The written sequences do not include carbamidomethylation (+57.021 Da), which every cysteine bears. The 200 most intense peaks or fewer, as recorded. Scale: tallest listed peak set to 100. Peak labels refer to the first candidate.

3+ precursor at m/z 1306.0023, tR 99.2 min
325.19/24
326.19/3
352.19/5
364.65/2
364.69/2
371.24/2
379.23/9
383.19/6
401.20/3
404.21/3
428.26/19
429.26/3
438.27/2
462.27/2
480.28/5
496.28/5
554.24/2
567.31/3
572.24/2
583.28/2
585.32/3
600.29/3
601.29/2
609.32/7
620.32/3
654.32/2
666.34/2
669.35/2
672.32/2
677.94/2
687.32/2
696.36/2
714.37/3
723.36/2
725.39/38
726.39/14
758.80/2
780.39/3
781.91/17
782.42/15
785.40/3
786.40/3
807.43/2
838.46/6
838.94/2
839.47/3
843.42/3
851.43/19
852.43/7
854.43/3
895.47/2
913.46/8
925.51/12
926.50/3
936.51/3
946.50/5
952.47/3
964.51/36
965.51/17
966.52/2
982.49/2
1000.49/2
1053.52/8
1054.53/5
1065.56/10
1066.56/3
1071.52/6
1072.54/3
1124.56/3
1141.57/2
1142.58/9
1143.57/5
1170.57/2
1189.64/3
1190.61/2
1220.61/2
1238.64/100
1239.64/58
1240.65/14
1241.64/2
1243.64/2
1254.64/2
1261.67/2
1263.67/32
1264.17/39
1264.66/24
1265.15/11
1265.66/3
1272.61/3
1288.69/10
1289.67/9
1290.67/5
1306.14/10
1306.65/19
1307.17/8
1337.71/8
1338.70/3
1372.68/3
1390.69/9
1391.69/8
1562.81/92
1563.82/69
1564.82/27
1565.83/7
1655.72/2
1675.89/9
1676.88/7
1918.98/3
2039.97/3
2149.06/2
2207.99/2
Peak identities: 325.19: PQV internal, 326.19: PQV internal isotope, 371.24: y3, 379.23: PPAL internal, 383.19: b4-H2O, 401.20: b4, 428.26: y4, 429.26: y4 isotope, 438.27: LPQV internal, 480.28: PPALT internal, 496.28: b5-H2O, 567.31: b6-H2O, 585.32: b6, 609.32: PPALTE internal, 669.35: y13++, 696.36: b7-H2O, 714.37: b7, 725.39: y7, 726.39: y7 isotope, 781.91: y15++, 782.42: y15++ isotope, 785.40: b8, 838.46: y16++, 895.47: b9-H2O, 913.46: b9, 925.51: y9, 982.49: b10-H2O, 1000.49: b10, 1053.52: b11-H2O, 1054.53: b11-H2O isotope, 1065.56: y22-H2O++, 1071.52: b11, 1124.56: b12-H2O, 1141.57: y11, 1142.58: b12, 1220.61: y12-H2O, 1238.64: y12, 1239.64: y12 isotope, 1240.65: y12 2nd isotope, 1254.64: y26-H2O++, 1263.67: y26++, 1264.17: y26++ isotope, 1264.66: y26++ 2nd isotope, 1272.61: b13-NH3, 1337.71: y13, 1372.68: b14-H2O, 1390.69: b14, 1391.69: b14 isotope, 1562.81: y15, 1563.82: y15 isotope, 1564.82: y15 2nd isotope, 1565.83: y15 3rd isotope, 1675.89: y16, 1676.88: y16 isotope
Ranking:
1. EAISLAEAQSAAFTPPALTEGGGALPQVPSESLPAEGPVR (90%)
Chemical formula: C172H275N45O59 | Calculated monoisotopic mass: 3914.9902 Da | Observed mass: 3914.985 Da | Order not shown by the fragments: E1-S4, L5-A6, F13-T14, P15-A24, P26-Q27, S30-E31, S32-L33, P34-E36, P38-R40

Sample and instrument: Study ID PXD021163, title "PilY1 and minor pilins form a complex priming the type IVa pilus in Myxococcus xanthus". The sample derives from Myxococcus xanthus DK 1622. Experimental condition: strain: DK1622 derivative. The sample was digested using trypsin. Instrument of acquisition: Q Exactive.